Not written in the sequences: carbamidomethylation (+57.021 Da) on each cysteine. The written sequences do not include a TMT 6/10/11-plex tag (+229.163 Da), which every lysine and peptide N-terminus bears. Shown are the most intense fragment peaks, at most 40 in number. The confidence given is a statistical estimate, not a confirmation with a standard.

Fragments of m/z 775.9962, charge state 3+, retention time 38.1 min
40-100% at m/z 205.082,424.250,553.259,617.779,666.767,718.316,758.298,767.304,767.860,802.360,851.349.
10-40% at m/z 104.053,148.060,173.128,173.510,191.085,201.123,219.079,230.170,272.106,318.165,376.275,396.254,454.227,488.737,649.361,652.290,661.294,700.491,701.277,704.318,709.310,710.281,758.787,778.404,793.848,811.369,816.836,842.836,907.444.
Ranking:
  GHPQEES[+79.9663]EESNVSMASLGE 0.99
Modifications: phosphorylation on S7 | Elemental formula: C88[13C]4H146N24[15N]O41PS | Mass error: -0.1 ppm | Explained intensity: 76% | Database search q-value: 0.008 | Protein: Secretogranin-1 (CHGB, P05060) | Position in protein: 305-323 | Neutral mass: 2324.967 Da | Peptide ends: one end was not made by the enzyme
Fragment annotation: immonium M (104.053); y1 (148.060); int SL-CO (173.128); int SM-CO (191.085); int SL (201.123); y2 (205.082); int SM (219.079); intact tag (230.170); y3 (318.165); a2 (396.254); b2 (424.250); b6++ (454.227); b7-H3PO4++ (488.737); b8-H3PO4++ (553.259); b9-H3PO4++ (617.779); b4 (649.361); b10-H3PO4++ (661.294); b9++ (666.767); b10-H2O++ (701.277); b10++ (710.281); b11-H3PO4++ (718.316); b11-H2O++ (758.298); b11-NH3++ (758.787); b11++ (767.304); b5 (778.404); b13-H3PO4++ (811.369); b12++ (816.836); b13-H2O++ (851.349); b6 (907.444)

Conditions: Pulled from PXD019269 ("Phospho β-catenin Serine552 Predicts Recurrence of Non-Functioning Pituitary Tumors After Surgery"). The analysed material came from Homo sapiens. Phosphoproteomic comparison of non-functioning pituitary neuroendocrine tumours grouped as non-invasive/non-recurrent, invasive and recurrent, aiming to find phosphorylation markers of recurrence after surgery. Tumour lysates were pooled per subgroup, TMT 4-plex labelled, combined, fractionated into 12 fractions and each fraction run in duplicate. The enzyme used for digestion was trypsin. Spectra were recorded on LTQ Orbitrap using HCD fragmentation.